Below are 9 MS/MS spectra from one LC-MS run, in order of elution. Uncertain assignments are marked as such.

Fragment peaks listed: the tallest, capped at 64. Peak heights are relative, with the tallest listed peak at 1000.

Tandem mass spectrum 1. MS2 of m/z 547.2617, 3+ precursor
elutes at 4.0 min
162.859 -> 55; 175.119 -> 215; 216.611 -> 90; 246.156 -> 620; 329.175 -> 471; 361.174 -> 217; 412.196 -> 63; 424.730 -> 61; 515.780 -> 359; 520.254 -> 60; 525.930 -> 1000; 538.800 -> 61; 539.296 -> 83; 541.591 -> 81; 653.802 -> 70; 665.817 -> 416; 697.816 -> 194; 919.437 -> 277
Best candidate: LRGHENPDGM(ox)RDAR
Conf.: tentative
Marked peaks: 525.930 = parent-64(3+), 246.156 = y2, 329.175 = y6-64(2+), 919.437 = b8, 361.174 = y6(2+), 175.119 = y1, 697.816 = b12(2+), 541.591 = parent-17(3+)

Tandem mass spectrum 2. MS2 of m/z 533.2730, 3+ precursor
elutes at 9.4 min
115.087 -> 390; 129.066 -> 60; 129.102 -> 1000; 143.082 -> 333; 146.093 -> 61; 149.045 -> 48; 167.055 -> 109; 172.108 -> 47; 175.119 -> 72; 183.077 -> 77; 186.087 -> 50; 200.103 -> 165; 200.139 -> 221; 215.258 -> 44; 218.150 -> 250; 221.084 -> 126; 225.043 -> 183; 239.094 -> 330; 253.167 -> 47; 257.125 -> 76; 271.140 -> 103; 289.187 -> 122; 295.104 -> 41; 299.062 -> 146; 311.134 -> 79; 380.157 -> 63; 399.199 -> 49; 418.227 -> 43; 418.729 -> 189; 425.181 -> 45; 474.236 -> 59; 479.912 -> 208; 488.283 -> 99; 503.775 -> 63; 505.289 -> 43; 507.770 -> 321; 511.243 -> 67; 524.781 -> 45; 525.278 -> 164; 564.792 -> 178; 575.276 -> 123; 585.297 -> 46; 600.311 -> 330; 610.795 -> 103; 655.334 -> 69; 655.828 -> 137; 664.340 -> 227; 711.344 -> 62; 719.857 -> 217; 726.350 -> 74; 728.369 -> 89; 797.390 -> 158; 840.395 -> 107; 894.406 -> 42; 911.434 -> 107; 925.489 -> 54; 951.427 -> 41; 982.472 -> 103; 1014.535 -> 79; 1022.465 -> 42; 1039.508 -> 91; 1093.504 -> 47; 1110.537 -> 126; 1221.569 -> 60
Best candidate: AAQQANPARSDAQAKA
Conf.: firm
Precursor mass error: +0.2 ppm | Protein: Catalase (katA, Q0RKZ4) | Species: Frankia alni
Marked peaks: 115.087 = a2, 143.082 = b2, 600.311 = y12(2+), 507.770 = y10(2+), 218.150 = y2, 664.340 = y13(2+), 200.139 = y2-18, 719.857 = y14-17(2+), 564.792 = y11(2+), 655.828 = y13-17(2+), 1110.537 = b11, 289.187 = y3, 271.140 = b3, 488.283 = y5, 728.369 = y14(2+), 1014.535 = y10, 655.334 = y13-18(2+), 399.199 = b4, 1093.504 = b11-17, 585.297 = y6-18

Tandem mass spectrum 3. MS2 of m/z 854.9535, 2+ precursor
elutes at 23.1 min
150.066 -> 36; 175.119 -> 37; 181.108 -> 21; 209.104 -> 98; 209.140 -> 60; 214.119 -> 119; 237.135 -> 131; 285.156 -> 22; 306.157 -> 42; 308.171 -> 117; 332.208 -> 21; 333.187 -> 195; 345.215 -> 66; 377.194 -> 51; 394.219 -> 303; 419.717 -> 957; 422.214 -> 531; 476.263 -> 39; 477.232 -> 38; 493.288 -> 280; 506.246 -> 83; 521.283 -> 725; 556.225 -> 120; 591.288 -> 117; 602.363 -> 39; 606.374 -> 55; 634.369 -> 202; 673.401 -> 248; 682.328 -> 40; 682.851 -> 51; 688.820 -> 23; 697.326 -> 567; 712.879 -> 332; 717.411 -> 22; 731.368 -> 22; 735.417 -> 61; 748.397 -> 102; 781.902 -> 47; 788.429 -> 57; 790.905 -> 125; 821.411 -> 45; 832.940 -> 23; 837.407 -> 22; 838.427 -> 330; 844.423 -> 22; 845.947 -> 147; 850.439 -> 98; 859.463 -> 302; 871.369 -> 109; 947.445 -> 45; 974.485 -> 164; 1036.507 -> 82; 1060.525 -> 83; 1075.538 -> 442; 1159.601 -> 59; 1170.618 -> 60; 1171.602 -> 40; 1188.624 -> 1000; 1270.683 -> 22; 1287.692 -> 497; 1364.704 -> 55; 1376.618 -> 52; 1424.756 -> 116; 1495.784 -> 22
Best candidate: GGVAHVLTDADATRPTK
Conf.: firm
Precursor mass error: +1.2 ppm | Protein: Formyl-CoA transferase (FRAAL0382, Q0RTP0) | Species: Frankia alni
Marked peaks: 1188.624 = y11, 521.283 = b6, 422.214 = b5, 1287.692 = y12, 1075.538 = y10, 712.879 = y13(2+), 394.219 = a5, 859.463 = y8, 493.288 = a6, 673.401 = y6, 634.369 = b7, 974.485 = y9, 845.947 = parent-18(2+), 237.135 = HV internal, 214.119 = b3, 308.171 = VAH internal, 1424.756 = y13, 748.397 = y14(2+), 209.104 = AH internal, 850.439 = b9, 1036.507 = b11, 345.215 = y3, 735.417 = b8, 1170.618 = y11-18, 209.140 = HV-28 internal, 788.429 = y7, 1364.704 = b14, 606.374 = a7, 682.851 = b14(2+), 781.902 = b16(2+), 1171.602 = y11-17, 602.363 = y5, 285.156 = b4, 717.411 = b8-18, 1495.784 = y14, 181.108 = AH-28 internal
Further peaks fit a co-eluting peptide: LSDPDLDDPRHDTGR [z=2] - 175.119 = y1, 333.187 = y3, 838.427 = y7, 871.369 = b8, 1376.618 = b12

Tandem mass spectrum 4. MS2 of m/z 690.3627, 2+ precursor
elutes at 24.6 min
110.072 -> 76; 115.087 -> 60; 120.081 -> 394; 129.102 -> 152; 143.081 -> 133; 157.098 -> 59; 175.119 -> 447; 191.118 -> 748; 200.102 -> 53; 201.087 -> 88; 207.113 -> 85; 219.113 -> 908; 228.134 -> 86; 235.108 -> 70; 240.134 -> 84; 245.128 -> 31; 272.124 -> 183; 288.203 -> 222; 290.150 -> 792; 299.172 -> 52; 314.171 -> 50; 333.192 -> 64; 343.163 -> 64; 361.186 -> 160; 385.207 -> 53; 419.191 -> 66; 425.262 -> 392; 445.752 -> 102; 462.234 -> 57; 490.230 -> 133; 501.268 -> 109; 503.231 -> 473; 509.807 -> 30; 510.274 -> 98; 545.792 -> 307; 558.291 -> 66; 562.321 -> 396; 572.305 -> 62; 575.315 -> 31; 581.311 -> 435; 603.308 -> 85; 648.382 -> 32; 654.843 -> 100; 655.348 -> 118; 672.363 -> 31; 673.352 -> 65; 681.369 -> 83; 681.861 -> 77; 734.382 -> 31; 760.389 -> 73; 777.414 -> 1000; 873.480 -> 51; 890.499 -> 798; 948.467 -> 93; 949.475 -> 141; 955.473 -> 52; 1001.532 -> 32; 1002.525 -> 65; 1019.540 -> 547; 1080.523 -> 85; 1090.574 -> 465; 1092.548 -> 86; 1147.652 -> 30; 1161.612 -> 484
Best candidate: AFAAELSQHHIR
Conf.: firm
Precursor mass error: +0.2 ppm | Protein: Carveol dehydrogenase ((+)-trans-carveol dehydrogenase) (CDH), NAD(P)-binding domain (FRAAL3338, Q0RKH6) | Species: Frankia alni
Marked peaks: 777.414 = y6, 219.113 = b2, 890.499 = y7, 290.150 = b3, 191.118 = a2, 1019.540 = y8, 1161.612 = y10, 1090.574 = y9, 175.119 = y1, 581.311 = y10(2+), 562.321 = y4, 120.081 = Imm-F, 425.262 = y3, 545.792 = y9(2+), 288.203 = y2, 272.124 = AAE internal, 361.186 = b4, 490.230 = b5, 143.081 = AA internal, 655.348 = y11(2+)+i, 501.268 = y8-18(2+), 445.752 = y7(2+), 654.843 = y11(2+), 510.274 = y8(2+), 201.087 = AE internal, 603.308 = b6, 110.072 = Imm-H, 760.389 = y6-17, 419.191 = FAAE internal, 673.352 = y5-17, 333.192 = a4, 572.305 = y10-18(2+), 115.087 = AA-28 internal, 462.234 = a5, 385.207 = AAEL internal, 955.473 = b9, 314.171 = AEL internal, 1001.532 = y8-18, 575.315 = a6

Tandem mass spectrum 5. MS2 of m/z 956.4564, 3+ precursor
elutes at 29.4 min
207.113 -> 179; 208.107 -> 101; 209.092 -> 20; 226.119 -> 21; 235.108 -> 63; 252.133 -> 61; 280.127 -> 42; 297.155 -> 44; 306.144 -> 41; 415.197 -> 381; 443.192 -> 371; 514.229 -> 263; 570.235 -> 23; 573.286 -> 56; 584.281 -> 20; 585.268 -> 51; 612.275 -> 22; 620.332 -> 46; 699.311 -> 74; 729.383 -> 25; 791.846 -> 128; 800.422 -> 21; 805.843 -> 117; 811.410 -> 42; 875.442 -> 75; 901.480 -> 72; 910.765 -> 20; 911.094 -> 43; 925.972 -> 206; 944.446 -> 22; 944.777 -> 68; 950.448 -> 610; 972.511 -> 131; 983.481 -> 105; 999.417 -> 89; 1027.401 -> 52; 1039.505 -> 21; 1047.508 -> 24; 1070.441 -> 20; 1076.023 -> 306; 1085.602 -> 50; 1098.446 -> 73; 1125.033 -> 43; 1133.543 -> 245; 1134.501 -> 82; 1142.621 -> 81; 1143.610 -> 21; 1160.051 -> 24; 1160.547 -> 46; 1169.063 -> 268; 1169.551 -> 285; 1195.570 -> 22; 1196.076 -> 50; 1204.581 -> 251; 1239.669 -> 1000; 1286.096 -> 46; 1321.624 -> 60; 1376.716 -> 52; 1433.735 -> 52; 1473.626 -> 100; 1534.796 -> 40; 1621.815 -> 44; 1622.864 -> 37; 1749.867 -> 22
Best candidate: QPAYAADGQDTGASTGHPGIATARPVQET
Conf.: firm
Precursor mass error: -0.3 ppm | Protein: Membrane protein (Partial) putative signaling pathway G-protein coupled receptor protein (FRAAL0521, Q0RTA5) | Species: Frankia alni
Marked peaks: 1239.669 = y12, 950.448 = parent-18(3+), 443.192 = b4-17, 1076.023 = y22(2+), 1169.063 = y24(2+), 514.229 = b5-17, 1204.581 = y25(2+), 1133.543 = y23(2+), 925.972 = y19(2+), 207.113 = AY-28 internal, 972.511 = y9, 805.843 = b17-18(2+), 983.481 = y20(2+), 208.107 = b2-18, 1473.626 = b16-18, 999.417 = b10-18, 1142.621 = y11, 875.442 = y18(2+), 699.311 = b7-18, 901.480 = y8, 235.108 = AY internal, 1321.624 = y27(2+), 573.286 = y5, 1376.716 = y13, 1433.735 = y14, 585.268 = b6-17, 1196.076 = y25-17(2+), 1085.602 = y10, 1160.547 = y24-17(2+), 1286.096 = y26(2+), 620.332 = y12(2+), 297.155 = b3, 1621.815 = y16, 1125.033 = y23-17(2+), 280.127 = b3-17, 811.410 = y16(2+), 306.144 = AYA internal, 1534.796 = y15, 729.383 = y6, 1160.051 = y24-18(2+), 1047.508 = y21(2+), 1195.570 = y25-18(2+), 1749.867 = y18, 800.422 = y7, 226.119 = b2, 209.092 = b2-17, 584.281 = b6-18

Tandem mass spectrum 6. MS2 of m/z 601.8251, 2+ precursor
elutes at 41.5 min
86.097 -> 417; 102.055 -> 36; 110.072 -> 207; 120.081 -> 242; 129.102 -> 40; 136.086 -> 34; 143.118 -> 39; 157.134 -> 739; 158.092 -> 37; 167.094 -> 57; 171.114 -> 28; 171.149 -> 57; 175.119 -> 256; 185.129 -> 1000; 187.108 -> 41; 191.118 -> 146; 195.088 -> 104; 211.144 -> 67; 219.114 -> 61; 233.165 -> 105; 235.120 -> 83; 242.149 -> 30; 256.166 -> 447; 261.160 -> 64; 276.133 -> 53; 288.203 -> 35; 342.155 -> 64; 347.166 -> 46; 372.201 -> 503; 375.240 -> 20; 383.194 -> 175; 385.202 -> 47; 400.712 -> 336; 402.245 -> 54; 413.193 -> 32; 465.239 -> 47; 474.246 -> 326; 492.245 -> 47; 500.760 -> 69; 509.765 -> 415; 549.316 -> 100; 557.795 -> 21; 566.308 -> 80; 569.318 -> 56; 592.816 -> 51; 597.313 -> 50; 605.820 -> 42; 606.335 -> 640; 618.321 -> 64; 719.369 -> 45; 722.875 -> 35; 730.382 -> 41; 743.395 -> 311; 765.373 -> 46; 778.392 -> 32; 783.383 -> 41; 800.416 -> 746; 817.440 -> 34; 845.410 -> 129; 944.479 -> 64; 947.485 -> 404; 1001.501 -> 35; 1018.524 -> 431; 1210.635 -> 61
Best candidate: ALAFGHGFNIR
Conf.: firm
Precursor mass error: +0.0 ppm | Protein: Ketol-acid reductoisomerase (NADP(+)) (ilvC, Q0RDI8) | Species: Frankia alni
Marked peaks: 185.129 = b2, 800.416 = y7, 157.134 = a2, 606.335 = y5, 372.201 = y6(2+), 256.166 = b3, 1018.524 = y9, 86.097 = Imm-L/I, 509.765 = y9(2+), 947.485 = y8, 400.712 = y7(2+), 474.246 = y8(2+), 743.395 = y6, 175.119 = y1, 120.081 = Imm-F, 110.072 = Imm-H, 191.118 = AF-28 internal, 195.088 = GH internal, 549.316 = y4, 566.308 = y10(2+), 342.155 = FGH internal, 219.114 = AF internal, 167.094 = GH-28 internal, 569.318 = a6, 402.245 = y3, 276.133 = AFG internal, 592.816 = parent-18(2+), 597.313 = b6, 158.092 = y1-17, 1001.501 = y9-17, 288.203 = y2, 413.193 = AFGH internal, 557.795 = y10-17(2+)

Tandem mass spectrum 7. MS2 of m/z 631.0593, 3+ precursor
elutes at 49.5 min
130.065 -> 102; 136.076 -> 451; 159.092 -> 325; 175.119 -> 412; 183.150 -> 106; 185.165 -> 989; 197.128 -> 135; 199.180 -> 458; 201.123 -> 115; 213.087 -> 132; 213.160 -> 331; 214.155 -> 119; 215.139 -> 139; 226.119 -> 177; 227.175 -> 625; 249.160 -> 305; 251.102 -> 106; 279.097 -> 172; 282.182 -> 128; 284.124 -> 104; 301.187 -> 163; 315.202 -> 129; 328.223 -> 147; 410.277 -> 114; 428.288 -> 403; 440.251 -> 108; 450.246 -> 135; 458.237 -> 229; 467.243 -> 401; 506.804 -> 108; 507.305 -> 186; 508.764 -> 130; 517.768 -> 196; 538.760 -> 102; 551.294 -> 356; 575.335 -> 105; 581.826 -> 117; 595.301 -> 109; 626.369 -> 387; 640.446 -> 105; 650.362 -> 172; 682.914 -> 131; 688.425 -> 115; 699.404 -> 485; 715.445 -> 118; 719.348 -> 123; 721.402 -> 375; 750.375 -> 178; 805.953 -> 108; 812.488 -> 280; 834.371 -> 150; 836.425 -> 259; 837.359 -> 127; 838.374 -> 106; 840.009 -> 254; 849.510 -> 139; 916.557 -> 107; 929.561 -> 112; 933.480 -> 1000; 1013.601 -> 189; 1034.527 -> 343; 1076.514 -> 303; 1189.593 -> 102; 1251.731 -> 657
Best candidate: VISVKIPVDKIGEVIGPK
Conf.: good
Precursor mass error: +0.4 ppm | Protein: Polyribonucleotide nucleotidyltransferase (pnp, Q0RDT1) | Species: Frankia alni
Marked peaks: 185.165 = a2, 1251.731 = y12, 699.404 = y7, 428.288 = ISVK internal, 626.369 = y12(2+), 213.160 = b2, 812.488 = y8, 840.009 = y16(2+), 301.187 = y3, 682.914 = y13(2+), 315.202 = SVK internal, 282.182 = b3-18, 440.251 = PVDK internal
Further peaks fit a co-eluting peptide: ILTPDAVTGFAR [z=2] - 175.119 = y1, 227.175 = b2, 328.223 = b3, 450.246 = y4, 551.294 = y5, 650.362 = y6, 721.402 = y7, 836.425 = y8, 933.480 = y9, 1034.527 = y10

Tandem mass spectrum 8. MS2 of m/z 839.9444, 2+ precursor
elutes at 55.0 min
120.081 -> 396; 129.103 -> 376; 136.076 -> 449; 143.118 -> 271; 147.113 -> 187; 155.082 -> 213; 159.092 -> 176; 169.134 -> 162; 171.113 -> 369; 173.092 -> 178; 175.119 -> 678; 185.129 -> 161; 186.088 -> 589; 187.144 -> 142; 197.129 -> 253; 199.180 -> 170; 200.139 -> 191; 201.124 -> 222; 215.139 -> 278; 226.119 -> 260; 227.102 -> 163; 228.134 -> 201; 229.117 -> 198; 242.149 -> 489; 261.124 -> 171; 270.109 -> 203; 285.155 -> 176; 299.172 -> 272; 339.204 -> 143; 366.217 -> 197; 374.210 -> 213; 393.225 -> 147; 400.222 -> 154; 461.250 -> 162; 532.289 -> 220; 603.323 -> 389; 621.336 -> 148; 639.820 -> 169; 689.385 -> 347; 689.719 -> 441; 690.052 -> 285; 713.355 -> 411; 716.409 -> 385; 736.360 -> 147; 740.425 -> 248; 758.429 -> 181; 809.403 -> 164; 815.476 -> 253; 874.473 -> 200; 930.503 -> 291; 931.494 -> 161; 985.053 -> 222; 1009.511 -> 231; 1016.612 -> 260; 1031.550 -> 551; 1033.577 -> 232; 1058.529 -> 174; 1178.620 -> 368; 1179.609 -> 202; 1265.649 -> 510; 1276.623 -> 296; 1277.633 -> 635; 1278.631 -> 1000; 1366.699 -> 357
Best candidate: GLAATSFTDVLAASGAAR
Conf.: firm
Precursor mass error: +3.4 ppm | Protein: TetR-family transcriptional regulator (FRAAL6368, Q0RC37) | Species: Frankia alni
Marked peaks: 175.119 = y1, 1031.550 = y11, 1265.649 = y13, 242.149 = b3, 120.081 = Imm-F, 603.323 = y7, 716.409 = y8, 171.113 = b2, 1178.620 = y12, 1366.699 = y14, 930.503 = y10, 143.118 = a2, 815.476 = y9, 532.289 = y6, 461.250 = y5

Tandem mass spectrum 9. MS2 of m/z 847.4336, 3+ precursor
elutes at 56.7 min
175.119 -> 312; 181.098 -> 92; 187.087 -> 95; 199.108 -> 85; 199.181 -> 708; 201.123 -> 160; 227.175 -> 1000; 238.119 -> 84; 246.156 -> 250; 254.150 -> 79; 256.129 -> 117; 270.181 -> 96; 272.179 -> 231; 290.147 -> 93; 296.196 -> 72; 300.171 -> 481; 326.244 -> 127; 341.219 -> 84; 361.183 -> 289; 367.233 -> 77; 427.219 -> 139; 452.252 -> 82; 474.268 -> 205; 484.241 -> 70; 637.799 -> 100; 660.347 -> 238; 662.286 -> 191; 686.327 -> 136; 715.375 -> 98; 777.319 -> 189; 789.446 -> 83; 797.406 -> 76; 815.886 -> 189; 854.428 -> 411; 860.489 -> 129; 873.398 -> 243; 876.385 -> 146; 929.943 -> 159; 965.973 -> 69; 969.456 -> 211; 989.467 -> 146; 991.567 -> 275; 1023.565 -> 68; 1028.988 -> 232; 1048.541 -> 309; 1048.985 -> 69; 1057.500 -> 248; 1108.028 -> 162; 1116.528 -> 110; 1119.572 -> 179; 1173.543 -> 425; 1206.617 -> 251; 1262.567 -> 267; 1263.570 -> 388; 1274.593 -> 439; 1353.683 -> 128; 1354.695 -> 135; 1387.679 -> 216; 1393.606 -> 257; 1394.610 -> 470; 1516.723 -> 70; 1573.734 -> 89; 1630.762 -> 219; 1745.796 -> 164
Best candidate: LLVTGPTLDGGELTGFDGHWLADR
Conf.: firm
Precursor mass error: +3.3 ppm | Protein: Phosphopantetheinyl transferase PptA (FRAAL2312, Q0RNC8) | Species: Frankia alni
Marked peaks: 227.175 = b2, 199.181 = a2, 300.171 = WL internal, 1274.593 = y11, 1173.543 = y10, 854.428 = y7, 175.119 = y1, 361.183 = y3, 1057.500 = y20(2+), 873.398 = y16(2+), 660.347 = y5, 1028.988 = y19(2+), 1630.762 = y15, 1387.679 = y12, 969.456 = y8, 474.268 = y4, 815.886 = y15(2+), 1745.796 = y16, 1108.028 = y21(2+), 201.123 = VT internal, 929.943 = y17(2+), 427.219 = PTLD internal, 326.244 = b3, 256.129 = TGP internal, 1116.528 = y9, 637.799 = y11(2+), 290.147 = y2, 181.098 = y3(2+), 1573.734 = y14, 199.108 = PT internal, 238.119 = TGP-18 internal, 797.406 = y6, 484.241 = PTLDG internal, 1516.723 = y13, 1048.985 = y20-17(2+)

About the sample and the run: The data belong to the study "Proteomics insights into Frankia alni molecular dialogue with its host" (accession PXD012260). Organism(s): Frankia alni ACN14a. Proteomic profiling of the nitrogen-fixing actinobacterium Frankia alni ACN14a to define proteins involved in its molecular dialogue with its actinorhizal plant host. Enzyme: trypsin. The experiment used Q Exactive as its mass spectrometer.